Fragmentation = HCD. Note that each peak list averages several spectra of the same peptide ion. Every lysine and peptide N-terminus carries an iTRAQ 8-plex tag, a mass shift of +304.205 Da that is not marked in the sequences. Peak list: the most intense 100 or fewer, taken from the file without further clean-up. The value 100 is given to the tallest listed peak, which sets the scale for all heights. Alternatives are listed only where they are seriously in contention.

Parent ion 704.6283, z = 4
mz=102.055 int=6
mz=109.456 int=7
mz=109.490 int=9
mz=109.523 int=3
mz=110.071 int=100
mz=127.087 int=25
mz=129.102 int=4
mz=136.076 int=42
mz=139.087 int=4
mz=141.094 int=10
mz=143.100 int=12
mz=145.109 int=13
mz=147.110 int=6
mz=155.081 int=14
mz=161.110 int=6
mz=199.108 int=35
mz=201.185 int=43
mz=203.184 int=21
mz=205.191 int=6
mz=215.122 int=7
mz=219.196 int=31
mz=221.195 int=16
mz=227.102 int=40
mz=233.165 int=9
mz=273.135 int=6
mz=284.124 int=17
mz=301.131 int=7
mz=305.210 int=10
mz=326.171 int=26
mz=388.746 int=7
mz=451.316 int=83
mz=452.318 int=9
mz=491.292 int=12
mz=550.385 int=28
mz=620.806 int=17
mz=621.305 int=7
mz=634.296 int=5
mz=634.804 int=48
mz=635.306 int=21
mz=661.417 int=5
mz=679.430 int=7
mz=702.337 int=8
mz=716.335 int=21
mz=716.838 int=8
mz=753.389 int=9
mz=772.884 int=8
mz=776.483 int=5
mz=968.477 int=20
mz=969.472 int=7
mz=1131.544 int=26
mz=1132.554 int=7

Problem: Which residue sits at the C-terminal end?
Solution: Lysine, written K.

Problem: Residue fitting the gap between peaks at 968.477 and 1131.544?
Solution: Taking the difference yields 163.067, in agreement with tyrosine (Y), residue mass 163.063.

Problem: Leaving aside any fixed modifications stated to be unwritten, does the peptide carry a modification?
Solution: The answer is no.

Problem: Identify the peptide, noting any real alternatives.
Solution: WFDTNYHYIVPELGPEVK
Match probability: 0.99

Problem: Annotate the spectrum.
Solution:
* 451.316 = y1
* 550.385 = y2
* 679.430 = y3
* 776.483 = y4
* 388.746 = y4²⁺
* 491.292 = b1
* 753.389 = b3
* 968.477 = b5
* 1131.544 = b6
* 634.804 = b7²⁺
* 716.335 = b8²⁺
* 772.884 = b9²⁺
* 661.417 = y3-H2O
* 127.087 = int(GP-CO)
* 155.081 = int(GP)
* 199.108 = int(PE-CO)
* 227.102 = int(PE)
* 273.135 = int(YH-CO)
* 284.124 = int(GPE)
* 301.131 = int(YH)
* 326.171 = int(VPE)
* 102.055 = immonium E
* 110.071 = immonium H
* 136.076 = immonium Y
* 305.210 = tag ion
* 452.318 = y1 13C
* 635.306 = b7²⁺ 13C
* 716.838 = b8²⁺ 13C
* 969.472 = b5 13C
* 1132.554 = b6 13C

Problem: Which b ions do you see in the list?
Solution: b1, b3, b5, b6, b7, b8 and b9.

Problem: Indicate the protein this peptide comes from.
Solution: 5-methyltetrahydropteroyltriglutamate--homocysteine methyltransferase 2 (MS2, Q9SRV5), residues 112 to 129.